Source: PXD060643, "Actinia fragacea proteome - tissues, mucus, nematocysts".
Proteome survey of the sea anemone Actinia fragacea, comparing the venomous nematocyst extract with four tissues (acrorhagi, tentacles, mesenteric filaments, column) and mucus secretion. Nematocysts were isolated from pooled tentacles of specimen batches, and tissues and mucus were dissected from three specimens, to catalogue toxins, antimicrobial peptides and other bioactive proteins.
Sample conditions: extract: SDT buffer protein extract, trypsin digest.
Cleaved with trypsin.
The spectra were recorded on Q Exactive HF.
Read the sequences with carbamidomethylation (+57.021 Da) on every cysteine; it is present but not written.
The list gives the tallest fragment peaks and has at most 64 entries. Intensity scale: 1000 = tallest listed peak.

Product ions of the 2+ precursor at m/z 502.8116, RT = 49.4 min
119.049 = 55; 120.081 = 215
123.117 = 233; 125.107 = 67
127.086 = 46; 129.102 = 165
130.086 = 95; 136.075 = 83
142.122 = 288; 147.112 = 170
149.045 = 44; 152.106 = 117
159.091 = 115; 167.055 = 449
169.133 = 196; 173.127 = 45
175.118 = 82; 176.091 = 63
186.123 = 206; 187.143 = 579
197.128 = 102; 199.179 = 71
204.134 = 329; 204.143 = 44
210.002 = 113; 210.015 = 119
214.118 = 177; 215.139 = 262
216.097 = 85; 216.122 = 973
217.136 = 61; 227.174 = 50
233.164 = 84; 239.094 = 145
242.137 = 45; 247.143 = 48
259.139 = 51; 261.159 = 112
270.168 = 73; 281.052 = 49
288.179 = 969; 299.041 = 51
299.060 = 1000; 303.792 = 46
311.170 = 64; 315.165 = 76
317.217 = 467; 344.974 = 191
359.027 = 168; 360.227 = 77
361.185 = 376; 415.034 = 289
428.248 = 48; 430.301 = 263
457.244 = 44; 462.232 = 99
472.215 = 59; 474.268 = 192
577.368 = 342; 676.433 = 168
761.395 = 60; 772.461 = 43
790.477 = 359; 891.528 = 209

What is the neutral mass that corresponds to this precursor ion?
The m/z less the proton mass (1.00728), all multiplied by 2, is 1003.609 Da.

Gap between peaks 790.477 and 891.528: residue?
For a gap of 101.051, the match is threonine (T), with residue mass 101.048.

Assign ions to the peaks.
147.11 y1+ +K, 204.13 y2+ +G, 317.22 y3+ +I, 430.30 y4+ +I, 577.37 y5+ +F, 676.43 y6+ +V, 790.48 y7+ +N, 891.53 y8+ +T, 215.14 b2+ +LT, 428.25 b4+ +NV, 129.10 y1-H2O+, 130.09 y1-NH3+, 186.12 y2-H2O+, 197.13 b2-H2O+, 311.17 b3-H2O+, 187.14 a2+, 315.17 int(TNV), 360.23 int(VFI), 361.19 int(NVF), 462.23 int(TNVF), 474.27 int(NVFI), 120.08 imm F

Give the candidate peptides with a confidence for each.
1. LTNVFIIGK, probability 0.99

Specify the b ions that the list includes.
b2 and b4.

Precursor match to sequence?
We calculate m/z 502.8106, so the error is +2.0 ppm.

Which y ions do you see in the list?
y1, y2, y3, y4, y5, y6, y7 and y8.